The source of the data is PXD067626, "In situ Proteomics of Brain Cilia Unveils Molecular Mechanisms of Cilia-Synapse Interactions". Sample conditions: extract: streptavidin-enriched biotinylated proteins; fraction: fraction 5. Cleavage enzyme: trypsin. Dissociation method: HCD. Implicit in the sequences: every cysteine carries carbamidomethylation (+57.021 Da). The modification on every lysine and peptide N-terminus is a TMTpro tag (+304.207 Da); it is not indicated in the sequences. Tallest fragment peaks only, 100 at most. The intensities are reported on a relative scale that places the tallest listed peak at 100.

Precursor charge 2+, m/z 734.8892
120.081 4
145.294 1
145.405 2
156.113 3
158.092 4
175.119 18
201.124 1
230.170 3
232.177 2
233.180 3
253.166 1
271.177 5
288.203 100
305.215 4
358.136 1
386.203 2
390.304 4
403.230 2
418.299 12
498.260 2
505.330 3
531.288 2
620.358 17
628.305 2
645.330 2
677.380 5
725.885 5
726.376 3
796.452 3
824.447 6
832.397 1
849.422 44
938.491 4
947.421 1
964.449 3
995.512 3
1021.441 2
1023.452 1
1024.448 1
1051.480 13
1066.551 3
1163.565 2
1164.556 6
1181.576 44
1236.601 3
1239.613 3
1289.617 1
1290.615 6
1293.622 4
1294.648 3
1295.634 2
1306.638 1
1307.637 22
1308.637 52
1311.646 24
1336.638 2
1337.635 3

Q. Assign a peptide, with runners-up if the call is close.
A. LSDGFNGADLR
Confidence in the match: almost certain

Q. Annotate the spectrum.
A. 120.08: Imm-F | 158.09: y1-NH3 | 175.12: y1 | 271.18: y2-NH3 | 288.20: y2 | 305.22: intact tag | 358.14: int. NGAD | 386.20: y3-NH3 | 390.30: a1 | 403.23: y3 | 418.30: b1 | 505.33: b2 | 531.29: y5 | 620.36: b3 | 628.31: y6-NH3 | 645.33: y6 | 677.38: b4 | 725.89: p-H2O++ | 726.38: p-NH3++ | 796.45: a5 | 824.45: b5 | 832.40: y8-NH3 | 849.42: y8 | 938.49: b6 | 947.42: y9-NH3 | 964.45: y9 | 995.51: b7 | 1051.48: y10 | 1066.55: b8 | 1163.57: b9-H2O | 1164.56: b9-NH3 | 1181.58: b9

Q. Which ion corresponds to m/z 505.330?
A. m/z 505.330 is assigned as b2, that is, the first 2 residues (LS), charge 1+.

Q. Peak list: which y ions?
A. y1, y2, y3, y5, y6, y8, y9 and y10.

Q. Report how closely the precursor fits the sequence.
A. The calculated m/z comes out at 734.8894, for an error of -0.3 ppm.

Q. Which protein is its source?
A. 26S proteasome regulatory subunit 10B (Psmc6, P62334), residues 334 to 344.